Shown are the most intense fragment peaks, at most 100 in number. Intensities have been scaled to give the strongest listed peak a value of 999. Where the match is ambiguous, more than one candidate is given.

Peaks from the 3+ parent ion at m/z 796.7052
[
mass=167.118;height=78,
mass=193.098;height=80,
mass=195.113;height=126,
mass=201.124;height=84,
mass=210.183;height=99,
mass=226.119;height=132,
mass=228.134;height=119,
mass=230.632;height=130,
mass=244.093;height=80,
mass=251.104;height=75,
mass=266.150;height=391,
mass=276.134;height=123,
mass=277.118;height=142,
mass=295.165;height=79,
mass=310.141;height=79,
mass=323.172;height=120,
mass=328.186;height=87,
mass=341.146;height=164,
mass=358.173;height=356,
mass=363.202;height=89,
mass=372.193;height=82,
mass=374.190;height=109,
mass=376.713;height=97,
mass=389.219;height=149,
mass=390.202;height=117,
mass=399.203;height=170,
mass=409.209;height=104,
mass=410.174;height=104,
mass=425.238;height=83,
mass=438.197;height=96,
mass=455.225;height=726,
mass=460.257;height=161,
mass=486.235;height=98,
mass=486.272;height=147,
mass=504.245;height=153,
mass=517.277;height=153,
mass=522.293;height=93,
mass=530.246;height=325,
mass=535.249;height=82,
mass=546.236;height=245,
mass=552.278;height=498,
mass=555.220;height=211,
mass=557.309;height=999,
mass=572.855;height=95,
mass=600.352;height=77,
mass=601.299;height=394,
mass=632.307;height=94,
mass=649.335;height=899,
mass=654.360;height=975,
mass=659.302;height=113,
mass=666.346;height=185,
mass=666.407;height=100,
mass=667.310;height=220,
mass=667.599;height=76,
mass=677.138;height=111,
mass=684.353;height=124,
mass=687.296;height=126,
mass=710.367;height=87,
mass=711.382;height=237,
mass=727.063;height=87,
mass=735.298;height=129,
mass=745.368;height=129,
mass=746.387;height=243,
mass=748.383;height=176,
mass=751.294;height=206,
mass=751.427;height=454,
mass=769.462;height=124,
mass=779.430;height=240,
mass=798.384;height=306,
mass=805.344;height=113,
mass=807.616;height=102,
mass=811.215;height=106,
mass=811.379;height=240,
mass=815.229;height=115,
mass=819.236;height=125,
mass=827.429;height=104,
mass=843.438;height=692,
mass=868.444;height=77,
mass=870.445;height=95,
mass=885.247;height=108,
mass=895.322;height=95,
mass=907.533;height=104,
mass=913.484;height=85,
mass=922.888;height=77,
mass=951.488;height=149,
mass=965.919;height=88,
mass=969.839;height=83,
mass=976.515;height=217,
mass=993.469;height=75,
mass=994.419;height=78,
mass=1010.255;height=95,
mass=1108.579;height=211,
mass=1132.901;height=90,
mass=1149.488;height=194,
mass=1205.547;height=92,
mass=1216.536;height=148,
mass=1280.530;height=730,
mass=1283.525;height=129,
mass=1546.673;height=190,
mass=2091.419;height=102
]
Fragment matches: y3 +PQN = 358.173, y4 +P = 455.225, y5 +P = 552.278, y6 +P = 649.335, y7 +P = 746.387, y8 +P = 843.438, y11 +PPA = 1108.579, b8 = 751.294, b12 = 1149.488, b13 +M = 1280.530, y2-NH3 = 244.093, y3-NH3 = 341.146, y4-NH3 = 438.197, y5-NH3 = 535.249, y6-NH3 = 632.307, b8-CH4SO = 687.296, b13-CH4SO = 1216.536, internal-GVA = 228.134, internal-PPA = 266.150, internal-PPQ = 323.172, internal-PPAP = 363.202, internal-PPPP = 389.219, internal-PPFG = 399.203, internal-PPAPP = 460.257, internal-PPPPP = 486.272, internal-PPPPQ = 517.277, internal-PPFGM = 530.246, internal-PPAPPP = 557.309
Suggested sequence: MGMGVAGM[Oxidation]PPFGMPPAPPPPPPQN, probability 45%; MGM[Oxidation]GVAGMPPFGMPPAPPPPPPQN, probability 40%
Positional isomers that this scan does not fully resolve.
From protein: Splicing factor 1 (SF1, Q15637); Measured neutral mass: 2387.094 Da

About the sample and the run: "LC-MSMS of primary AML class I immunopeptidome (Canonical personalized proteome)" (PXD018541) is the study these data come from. Sample species: Homo sapiens. About 98 million thawed leukemic blasts were snap-frozen. MHC class I peptides were immunopurified and analysed by label-free LC-MS/MS on a Q Exactive HF, mostly in two technical replicates per sample. Conditions of this sample: material: xenograft tumor from NSG mouse; clinical group: acute myeloid leukemia; extract: MHC class I peptides. These peptides were analyzed without prior protease digestion. Instrument used: Q Exactive HF.